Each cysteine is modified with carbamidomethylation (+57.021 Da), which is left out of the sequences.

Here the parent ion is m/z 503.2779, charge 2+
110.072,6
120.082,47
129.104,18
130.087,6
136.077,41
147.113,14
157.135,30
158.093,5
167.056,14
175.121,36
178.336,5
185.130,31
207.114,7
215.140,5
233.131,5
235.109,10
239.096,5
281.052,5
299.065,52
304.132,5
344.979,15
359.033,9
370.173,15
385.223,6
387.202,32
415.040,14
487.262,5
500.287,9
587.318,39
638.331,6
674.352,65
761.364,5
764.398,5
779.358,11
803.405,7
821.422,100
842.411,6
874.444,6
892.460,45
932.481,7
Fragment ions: 120.082 (immonium F); 157.135 (a2); 158.093 (y1-NH3); 175.121 (y1); 185.130 (b2); 207.114 (internal-FS-CO); 235.109 (internal-FS); 370.173 (y3-NH3); 387.202 (y3); 500.287 (y4); 587.318 (y5); 674.352 (y6); 803.405 (y7-H2O); 821.422 (y7); 874.444 (y8-H2O); 892.460 (y8)
Suggested sequence: IAFSSIPDR
Conf.: confident
Calculated mass: 1004.5291 Da; Error: +12.1 ppm; Precursor neutral mass: 1004.541 Da; Residues the ladder does not order: P7-D8

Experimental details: The proteins underwent trypsin digestion. Instrument: Orbitrap Fusion Lumos; fragmentation: HCD.